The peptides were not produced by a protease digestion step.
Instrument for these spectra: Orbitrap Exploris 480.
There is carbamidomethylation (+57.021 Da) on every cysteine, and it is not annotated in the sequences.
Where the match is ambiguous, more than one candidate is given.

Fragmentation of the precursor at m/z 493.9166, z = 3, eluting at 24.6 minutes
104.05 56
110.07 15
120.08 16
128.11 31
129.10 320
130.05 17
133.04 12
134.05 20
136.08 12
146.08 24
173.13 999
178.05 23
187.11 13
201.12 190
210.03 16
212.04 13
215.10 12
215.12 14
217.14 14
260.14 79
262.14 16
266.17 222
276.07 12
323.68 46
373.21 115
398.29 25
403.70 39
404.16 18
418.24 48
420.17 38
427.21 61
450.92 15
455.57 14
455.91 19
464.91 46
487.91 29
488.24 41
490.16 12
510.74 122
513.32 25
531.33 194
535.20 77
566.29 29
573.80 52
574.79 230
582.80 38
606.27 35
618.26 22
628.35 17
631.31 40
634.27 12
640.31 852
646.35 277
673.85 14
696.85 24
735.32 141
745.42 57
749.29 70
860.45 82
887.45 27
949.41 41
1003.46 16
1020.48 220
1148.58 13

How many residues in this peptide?
Peptide length = 12 residues.

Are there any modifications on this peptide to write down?
None to report.

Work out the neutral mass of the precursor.
M = (m/z − 1.00728) × 3 = 1478.728 Da.

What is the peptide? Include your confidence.
SIMKCDVDIRKD
Confidence: confident, 99%
Other possibilities: n/a

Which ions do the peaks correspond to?
134.05: y1, 262.14: y2, 418.24: y3, 531.33: y4, 266.17: y4 2+, 646.35: y5, 323.68: y5 2+, 745.42: y6, 373.21: y6 2+, 860.45: y7, 1020.48: y8, 510.74: y8 2+, 1148.58: y9, 574.79: y9 2+, 640.31: y10 2+, 427.21: y10 3+, 696.85: y11 2+, 464.91: y11 3+, 201.12: b2, 735.32: b6, 949.41: b8, 673.85: b11 2+, 513.32: y4-H2O, 628.35: y5-H2O, 1003.46: y8-NH3, 631.31: y10-H2O 2+, 173.13: a2, 487.91: prec-H2O 3+, 488.24: prec-NH3 3+, 187.11: int DV-CO, 215.10: int DV, 260.14: int MK, 276.07: int CD, 398.29: int IRK, 420.17: int MKC, 490.16: int CDVD, 535.20: int MKCD, 104.05: M immonium, 133.04: C(cam) immonium